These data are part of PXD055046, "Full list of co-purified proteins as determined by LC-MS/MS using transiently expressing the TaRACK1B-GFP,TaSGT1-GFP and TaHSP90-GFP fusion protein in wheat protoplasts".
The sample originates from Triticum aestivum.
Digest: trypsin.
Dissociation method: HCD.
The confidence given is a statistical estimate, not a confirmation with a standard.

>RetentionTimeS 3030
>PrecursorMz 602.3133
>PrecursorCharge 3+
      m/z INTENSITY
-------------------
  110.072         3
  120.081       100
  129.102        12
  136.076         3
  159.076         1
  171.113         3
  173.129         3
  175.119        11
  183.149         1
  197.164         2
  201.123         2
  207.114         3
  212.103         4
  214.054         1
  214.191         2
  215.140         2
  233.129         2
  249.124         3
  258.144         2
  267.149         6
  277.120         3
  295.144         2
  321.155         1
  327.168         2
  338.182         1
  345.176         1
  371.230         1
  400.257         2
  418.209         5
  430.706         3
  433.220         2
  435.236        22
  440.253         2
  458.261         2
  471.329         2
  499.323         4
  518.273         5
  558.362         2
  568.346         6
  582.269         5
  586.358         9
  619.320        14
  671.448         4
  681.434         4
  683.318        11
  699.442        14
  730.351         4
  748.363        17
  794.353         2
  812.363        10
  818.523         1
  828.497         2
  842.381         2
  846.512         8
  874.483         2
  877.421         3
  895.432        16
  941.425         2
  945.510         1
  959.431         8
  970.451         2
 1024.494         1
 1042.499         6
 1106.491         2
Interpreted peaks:
* 175.119 = y1
* 338.182 = y2
* 435.236 = y3
* 582.269 = y4
* 683.318 = y5
* 812.363 = y6
* 959.431 = y7
* 1106.491 = y8
* 400.257 = b4
* 499.323 = b5
* 586.358 = b6
* 699.442 = b7
* 846.512 = b8
* 321.155 = y2-NH3
* 418.209 = y3-NH3
* 518.273 = y4-CH4SO
* 619.320 = y5-CH4SO
* 748.363 = y6-CH4SO
* 794.353 = y6-H2O
* 895.432 = y7-CH4SO
* 941.425 = y7-H2O
* 1042.499 = y8-CH4SO
* 730.351 = y12-NH3(2+)
* 568.346 = b6-H2O
* 681.434 = b7-H2O
* 828.497 = b8-H2O
* 214.191 = a2
* 471.329 = a5
* 558.362 = a6
* 671.448 = a7
* 159.076 = SA internal
* 171.113 = AV internal
* 173.129 = IS-CO internal
* 201.123 = IS internal
* 249.124 = FE-CO internal
* 258.144 = SAV internal
* 267.149 = FF-CO internal
* 277.120 = FE internal
* 295.144 = FF internal
* 345.176 = SAVS internal
* 371.230 = ISAV internal
* 120.081 = immonium F
* 136.076 = immonium Y
Assignment: KISAVSIFFETM[+15.9949]PYR 0.99
Theoretical neutral mass: 1803.9229 Da; Explained intensity: 86%; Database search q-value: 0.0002; Precursor neutral mass: 1803.918 Da; Residues the ladder does not order: K1-A4